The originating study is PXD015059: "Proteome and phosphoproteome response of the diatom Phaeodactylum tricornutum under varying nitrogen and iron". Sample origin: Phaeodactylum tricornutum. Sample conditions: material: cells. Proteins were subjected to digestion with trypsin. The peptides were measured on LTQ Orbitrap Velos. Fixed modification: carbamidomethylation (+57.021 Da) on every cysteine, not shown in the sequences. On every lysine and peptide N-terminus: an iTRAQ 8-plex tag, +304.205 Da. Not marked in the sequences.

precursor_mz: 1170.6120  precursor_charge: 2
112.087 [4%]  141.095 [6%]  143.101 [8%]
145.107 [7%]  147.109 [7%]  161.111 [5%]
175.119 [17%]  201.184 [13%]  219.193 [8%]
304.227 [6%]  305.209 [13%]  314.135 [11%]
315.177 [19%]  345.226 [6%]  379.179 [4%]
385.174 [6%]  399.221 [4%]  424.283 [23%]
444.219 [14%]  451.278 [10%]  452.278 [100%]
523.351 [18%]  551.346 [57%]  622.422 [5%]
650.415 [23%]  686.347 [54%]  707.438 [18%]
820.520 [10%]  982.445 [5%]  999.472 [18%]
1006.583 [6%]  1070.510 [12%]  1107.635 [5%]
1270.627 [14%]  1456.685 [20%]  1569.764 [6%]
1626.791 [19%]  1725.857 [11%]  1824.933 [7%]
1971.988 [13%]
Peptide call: FVVGLGETVAPTDIEEGM[Oxidation]R [99%]
Theoretical neutral mass: 2339.1986 Da
Species: Phaeodactylum tricornutum
Measured neutral mass: 2339.209 Da
Identified fragments:
| m/z | ion |
|---|---|
| 112.087 | Imm-R-NH3 |
| 175.119 | y1 |
| 305.209 | intact tag |
| 314.135 | int PTD |
| 315.177 | y3-CH4SO |
| 379.179 | y3 |
| 424.283 | a1 |
| 444.219 | y4-CH4SO |
| 452.278 | b1 |
| 523.351 | a2 |
| 551.346 | b2 |
| 622.422 | a3 |
| 650.415 | b3 |
| 686.347 | y6-CH4SO |
| 707.438 | b4 |
| 820.520 | b5 |
| 999.472 | y9-CH4SO |
| 1006.583 | b7 |
| 1070.510 | y10-CH4SO |
| 1107.635 | b8 |
| 1270.627 | y12-CH4SO |
| 1456.685 | y14-CH4SO |
| 1569.764 | y15-CH4SO |
| 1626.791 | y16-CH4SO |
| 1725.857 | y17-CH4SO |
| 1824.933 | y18-CH4SO |